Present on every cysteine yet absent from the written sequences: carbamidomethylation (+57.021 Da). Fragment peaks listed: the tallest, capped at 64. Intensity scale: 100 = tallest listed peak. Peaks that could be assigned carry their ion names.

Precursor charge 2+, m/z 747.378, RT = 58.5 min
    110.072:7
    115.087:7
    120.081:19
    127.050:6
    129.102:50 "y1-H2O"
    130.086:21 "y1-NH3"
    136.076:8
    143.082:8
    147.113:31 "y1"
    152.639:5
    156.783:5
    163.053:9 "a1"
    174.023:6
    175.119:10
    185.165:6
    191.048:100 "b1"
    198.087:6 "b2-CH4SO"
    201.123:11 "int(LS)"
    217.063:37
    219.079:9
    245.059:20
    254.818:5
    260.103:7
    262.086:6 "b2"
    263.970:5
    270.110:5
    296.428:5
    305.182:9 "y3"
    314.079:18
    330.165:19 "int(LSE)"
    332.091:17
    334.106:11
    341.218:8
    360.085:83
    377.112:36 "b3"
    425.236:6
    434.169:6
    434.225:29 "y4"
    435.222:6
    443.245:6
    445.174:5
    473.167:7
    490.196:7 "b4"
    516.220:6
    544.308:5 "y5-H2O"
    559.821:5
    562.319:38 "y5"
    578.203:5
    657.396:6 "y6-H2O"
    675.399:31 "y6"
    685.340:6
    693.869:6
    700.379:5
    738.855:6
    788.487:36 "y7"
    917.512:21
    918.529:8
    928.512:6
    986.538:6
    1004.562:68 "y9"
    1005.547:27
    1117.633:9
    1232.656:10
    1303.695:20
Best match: (carb)-M(ox)ADLSELLKEGTK, probability 99%
Elemental formula: C62H108N16O24S; Theoretical neutral mass: 1492.7443 Da; Backbone bonds with an ion: 10 of 12; Protein: Heme oxygenase 2 (HMOX2, P30519); Location: 30-42

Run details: The sample originates from Homo sapiens. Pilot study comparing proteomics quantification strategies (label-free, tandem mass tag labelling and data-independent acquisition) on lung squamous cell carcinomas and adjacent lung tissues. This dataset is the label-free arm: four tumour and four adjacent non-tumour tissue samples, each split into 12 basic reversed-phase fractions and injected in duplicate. Sample details: material: lung tissue; clinical group: lung squamous cell carcinoma tumor; method: label-free LC-MS/MS, Q Exactive, basic reversed-phase fractionation; fraction: bRPLC fraction 01. Enzyme: trypsin. Precursors were fragmented using HCD.